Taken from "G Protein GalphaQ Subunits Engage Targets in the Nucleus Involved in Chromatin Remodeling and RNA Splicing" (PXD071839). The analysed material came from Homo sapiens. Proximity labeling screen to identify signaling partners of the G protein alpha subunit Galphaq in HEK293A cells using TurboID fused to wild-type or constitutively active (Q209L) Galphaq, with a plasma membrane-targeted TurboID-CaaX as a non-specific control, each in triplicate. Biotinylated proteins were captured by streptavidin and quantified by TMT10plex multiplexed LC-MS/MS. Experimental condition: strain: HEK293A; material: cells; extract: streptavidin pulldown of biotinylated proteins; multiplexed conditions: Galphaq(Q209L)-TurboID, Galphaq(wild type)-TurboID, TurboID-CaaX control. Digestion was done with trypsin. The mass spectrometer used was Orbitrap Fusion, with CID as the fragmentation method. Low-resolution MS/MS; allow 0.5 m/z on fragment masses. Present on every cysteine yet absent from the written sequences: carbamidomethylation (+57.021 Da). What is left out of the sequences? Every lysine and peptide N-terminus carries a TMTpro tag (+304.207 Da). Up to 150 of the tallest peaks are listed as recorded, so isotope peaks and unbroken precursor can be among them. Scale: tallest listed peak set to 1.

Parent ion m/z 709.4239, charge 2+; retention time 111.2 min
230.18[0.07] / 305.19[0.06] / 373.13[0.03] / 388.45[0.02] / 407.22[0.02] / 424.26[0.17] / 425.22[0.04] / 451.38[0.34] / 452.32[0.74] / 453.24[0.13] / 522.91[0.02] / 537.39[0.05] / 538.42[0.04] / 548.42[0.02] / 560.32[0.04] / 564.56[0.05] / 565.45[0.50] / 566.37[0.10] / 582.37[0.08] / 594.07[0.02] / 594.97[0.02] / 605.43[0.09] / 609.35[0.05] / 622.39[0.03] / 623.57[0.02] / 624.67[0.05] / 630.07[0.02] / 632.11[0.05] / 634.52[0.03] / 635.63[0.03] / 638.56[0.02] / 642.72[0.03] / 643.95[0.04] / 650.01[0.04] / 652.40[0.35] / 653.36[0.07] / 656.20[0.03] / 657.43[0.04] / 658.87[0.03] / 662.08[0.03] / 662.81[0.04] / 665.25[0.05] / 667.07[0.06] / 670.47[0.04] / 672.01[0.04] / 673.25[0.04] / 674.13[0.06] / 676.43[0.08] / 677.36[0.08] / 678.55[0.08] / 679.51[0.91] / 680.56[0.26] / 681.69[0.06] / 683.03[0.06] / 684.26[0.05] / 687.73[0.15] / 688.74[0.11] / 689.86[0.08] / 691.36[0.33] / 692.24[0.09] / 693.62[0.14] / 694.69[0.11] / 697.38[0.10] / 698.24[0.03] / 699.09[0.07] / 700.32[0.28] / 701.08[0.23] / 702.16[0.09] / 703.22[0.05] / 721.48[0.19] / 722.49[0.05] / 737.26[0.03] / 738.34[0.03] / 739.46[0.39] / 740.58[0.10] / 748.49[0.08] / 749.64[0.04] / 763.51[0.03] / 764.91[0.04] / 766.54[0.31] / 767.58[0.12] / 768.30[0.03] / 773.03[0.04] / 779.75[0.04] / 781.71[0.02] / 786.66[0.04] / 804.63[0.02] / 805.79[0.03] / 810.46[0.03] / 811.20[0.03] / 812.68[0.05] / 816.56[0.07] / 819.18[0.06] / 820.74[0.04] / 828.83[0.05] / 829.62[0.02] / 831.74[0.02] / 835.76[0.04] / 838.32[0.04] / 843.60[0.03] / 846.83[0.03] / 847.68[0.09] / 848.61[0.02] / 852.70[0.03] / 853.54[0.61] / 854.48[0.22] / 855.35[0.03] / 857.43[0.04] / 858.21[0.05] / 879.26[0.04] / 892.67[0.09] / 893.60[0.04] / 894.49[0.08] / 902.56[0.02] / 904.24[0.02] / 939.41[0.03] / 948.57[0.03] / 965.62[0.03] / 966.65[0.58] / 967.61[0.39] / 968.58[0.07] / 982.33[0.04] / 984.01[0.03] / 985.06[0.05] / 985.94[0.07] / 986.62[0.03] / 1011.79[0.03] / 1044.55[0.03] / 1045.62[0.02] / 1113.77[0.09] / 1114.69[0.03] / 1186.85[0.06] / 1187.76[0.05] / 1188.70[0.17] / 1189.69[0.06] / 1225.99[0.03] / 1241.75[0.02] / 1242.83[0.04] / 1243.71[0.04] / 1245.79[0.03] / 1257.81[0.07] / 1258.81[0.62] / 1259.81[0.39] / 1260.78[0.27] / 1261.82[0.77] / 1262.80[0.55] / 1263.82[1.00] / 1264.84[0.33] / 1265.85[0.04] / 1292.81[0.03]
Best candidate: FISSPMK
Reliability: 99%
Modifications: only the fixed ones | Chemical formula: C53[13C]14H110N10[15N]4O16S | Share of listed intensity explained: 39% | Source protein: Cation-independent mannose-6-phosphate receptor (IGF2R, P11717) | Position in protein: 551-557 | Protein's organism: Homo sapiens | Neutral mass: 1416.833 Da
Fragment matches:
679.51: y3
452.32: b1
853.54: y5
966.65: y6
565.45: b2
739.46: b4
652.40: b3
451.38: y1
766.54: y4
700.32: precursor-H2O^2+
680.56: y3 M+1
854.48: y5 M+1
721.48: b4-H2O
424.26: a1
453.24: b1 M+1
767.58: y4 M+1
566.37: b2 M+1
740.58: b4 M+1
748.49: y4-H2O
582.37: y2
653.36: b3 M+1
537.39: a2
722.49: b4-H2O M+1
749.64: y4-H2O M+1
634.52: b3-H2O